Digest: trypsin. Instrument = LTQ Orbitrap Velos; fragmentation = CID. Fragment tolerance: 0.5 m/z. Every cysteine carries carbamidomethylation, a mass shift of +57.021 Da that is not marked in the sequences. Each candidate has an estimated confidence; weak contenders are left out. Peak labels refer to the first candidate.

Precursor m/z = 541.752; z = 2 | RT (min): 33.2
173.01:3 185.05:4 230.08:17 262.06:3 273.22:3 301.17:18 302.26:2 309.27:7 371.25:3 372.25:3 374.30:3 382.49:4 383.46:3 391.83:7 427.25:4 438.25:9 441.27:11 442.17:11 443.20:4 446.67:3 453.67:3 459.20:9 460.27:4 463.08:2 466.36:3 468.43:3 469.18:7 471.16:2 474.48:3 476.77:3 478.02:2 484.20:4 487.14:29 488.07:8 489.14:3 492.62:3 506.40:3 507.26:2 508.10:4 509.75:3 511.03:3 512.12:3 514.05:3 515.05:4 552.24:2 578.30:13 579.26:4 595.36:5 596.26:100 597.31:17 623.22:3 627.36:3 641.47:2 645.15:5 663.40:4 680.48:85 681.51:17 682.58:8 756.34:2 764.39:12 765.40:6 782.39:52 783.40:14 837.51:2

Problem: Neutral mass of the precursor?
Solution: 1081.489 Da. Working: subtract the proton mass 1.00728 from the m/z, then multiply by 2.

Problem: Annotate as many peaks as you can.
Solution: 309.27 y2, 438.25 y3, 596.26 y5, 782.39 y6, 173.01 b2, 230.08 b3, 301.17 b4, 487.14 b5, 645.15 b7, 578.30 y5-H2O, 764.39 y6-H2O, 469.18 b5-H2O, 756.34 b8-H2O, 273.22 a4, 459.20 a5, 488.07 b5 M+1, 597.31 y5 M+1, 783.40 y6 M+1

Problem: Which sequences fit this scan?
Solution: DGGAWGTEQR(+6)
Assignment confidence: firm

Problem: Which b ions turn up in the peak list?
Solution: b2, b3, b4, b5 and b7.